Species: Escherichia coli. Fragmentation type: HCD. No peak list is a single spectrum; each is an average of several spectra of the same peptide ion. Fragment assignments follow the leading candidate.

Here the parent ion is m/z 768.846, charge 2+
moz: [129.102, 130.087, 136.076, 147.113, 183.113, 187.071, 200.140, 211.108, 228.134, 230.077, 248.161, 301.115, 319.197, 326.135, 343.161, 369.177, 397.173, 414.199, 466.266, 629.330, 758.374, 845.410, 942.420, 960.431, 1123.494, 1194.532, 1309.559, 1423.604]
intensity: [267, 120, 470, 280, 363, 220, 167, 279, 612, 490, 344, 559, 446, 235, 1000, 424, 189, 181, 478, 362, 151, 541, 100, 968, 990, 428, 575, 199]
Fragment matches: 343.161 b3; 1123.494 y9; 960.431 y8; 228.134 b2; 1309.559 y11; 301.115 int. NDA; 845.410 y7; 230.077 int. ND; 466.266 y4; 136.076 immonium Y; 319.197 y3; 1194.532 y10; 629.330 y5; 248.161 y2; 147.113 y1; 211.108 b2-NH3; 129.102 y1-H2O; 326.135 b3-NH3; 187.071 int. DA; 1423.604 y12; 397.173 b4-NH3; 414.199 b4; 200.140 a2; 758.374 y6; 130.087 y1-NH3; 942.420 y8-H2O
Peptide matches: {"INDAYDSEYFATK": 0.99}
Mods: none | Molecular formula: C69H97N15O25 | Share of listed intensity explained: 93% | Species: Escherichia coli